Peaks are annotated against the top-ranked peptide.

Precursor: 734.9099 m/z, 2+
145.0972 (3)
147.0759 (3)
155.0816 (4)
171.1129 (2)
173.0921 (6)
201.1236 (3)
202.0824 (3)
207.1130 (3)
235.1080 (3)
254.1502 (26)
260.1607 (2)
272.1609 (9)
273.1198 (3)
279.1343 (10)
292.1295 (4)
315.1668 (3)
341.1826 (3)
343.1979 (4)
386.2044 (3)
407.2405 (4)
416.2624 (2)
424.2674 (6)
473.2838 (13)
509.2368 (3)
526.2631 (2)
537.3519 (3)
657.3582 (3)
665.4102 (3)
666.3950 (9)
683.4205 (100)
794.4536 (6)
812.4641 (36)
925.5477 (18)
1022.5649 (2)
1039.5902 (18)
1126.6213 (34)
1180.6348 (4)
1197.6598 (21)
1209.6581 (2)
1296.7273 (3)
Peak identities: 147.0759 y1 +Q, 260.1607 y2 +I, 416.2624 y3 +R, 473.2838 y4 +G, 683.4205 y6 +PI, 812.4641 y7 +E, 925.5477 y8 +L, 1039.5902 y9 +N, 1126.6213 y10 +S, 1197.6598 y11 +A, 1296.7273 y12 +V, 173.0921 b2 +AT, 272.1609 b3 +V, 343.1979 b4 +A, 657.3582 b7 +SNL, 1209.6581 b12, 666.3950 y6-NH3, 794.4536 y7-H2O, 1022.5649 y9-NH3, 1180.6348 y11-NH3, 155.0816 b2-H2O, 254.1502 b3-H2O, 526.2631 b6-H2O, 145.0972 a2, 171.1129 internal VA, 201.1236 internal TV, 202.0824 internal SN, 273.1198 internal ASN, 315.1668 internal SNL, 386.2044 internal ASNL, 424.2674 internal PIGR, 537.3519 internal PIGRI
Proposed sequence: ATVASNLEPIGRIQ
Conf.: 99%
PTMs: none
Monoisotopic mass: 1467.8045 Da
Error: +0.5 ppm
Bond coverage: 11 of 13
Protein: Guanine nucleotide-binding protein subunit beta-1 (gpb-1, P17343)
Taxon: Caenorhabditis elegans

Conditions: The biological material was derived from Caenorhabditis elegans. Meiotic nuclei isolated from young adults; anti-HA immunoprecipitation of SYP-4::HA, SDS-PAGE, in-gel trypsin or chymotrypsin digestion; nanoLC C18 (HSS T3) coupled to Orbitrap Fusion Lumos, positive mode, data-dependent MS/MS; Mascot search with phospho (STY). Sample details: strain: syp-4::ha(ie29); gfp::cosa-1(meIs8); genotype: HA-tagged SYP-4, GFP-tagged COSA-1; material: meiotic nuclei from germline; time: young adult (48 hours after L1); medium: peptone-enriched nematode growth medium with E. coli OP50; treatment: bait: anti-HA antibody (SYP-4::HA); extract: anti-HA immunoprecipitation, in-gel digestion. The protease here was chymotrypsin.